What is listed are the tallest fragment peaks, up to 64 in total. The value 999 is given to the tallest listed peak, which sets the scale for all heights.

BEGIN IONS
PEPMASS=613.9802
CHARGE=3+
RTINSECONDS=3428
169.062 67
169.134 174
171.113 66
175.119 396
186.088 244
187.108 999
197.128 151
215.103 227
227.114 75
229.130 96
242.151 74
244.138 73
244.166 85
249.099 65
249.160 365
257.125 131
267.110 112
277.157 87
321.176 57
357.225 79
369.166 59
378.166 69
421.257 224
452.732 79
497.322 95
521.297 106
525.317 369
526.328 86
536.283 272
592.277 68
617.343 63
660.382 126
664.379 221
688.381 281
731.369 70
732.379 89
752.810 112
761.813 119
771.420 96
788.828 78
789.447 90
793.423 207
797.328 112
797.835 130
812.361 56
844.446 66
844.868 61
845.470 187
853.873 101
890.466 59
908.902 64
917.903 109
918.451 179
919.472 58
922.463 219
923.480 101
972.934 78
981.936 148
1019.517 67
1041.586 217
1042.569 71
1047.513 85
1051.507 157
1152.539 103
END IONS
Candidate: SRLPAYTEEEKDFVR - confident
PTMs: none
Formula: C81H126N22O27
Matched intensity: 35%
Cleavages seen: 11 of 14
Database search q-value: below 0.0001
Source protein: Myrosinase 1-like (A0A8R2C5V9)
Residues: 308-322
Stretches of unproven order: S1-R2, P4-A5, F13-V14
Ion assignments:
175.119	y1
227.114	b2-NH3
244.138	b2
357.225	b3
421.257	y3
452.732	y7-H2O^2+
497.322	a5
525.317	b5
536.283	y4
660.382	a6
664.379	y5
688.381	b6
771.420	b7-H2O
793.423	y6
922.463	y7
1019.517	a9
1047.513	b9
1051.507	y8

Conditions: The sample was taken from Bombyx mori. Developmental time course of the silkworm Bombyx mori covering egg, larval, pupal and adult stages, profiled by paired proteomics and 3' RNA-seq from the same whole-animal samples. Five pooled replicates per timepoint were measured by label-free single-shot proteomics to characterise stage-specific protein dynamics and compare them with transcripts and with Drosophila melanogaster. Recorded for this sample: material: whole animal; time: pupa, day 3 post-pupation; stage: pupa. Peptides were produced with trypsin as the protease. Spectra were recorded on Orbitrap Exploris 480 using HCD fragmentation.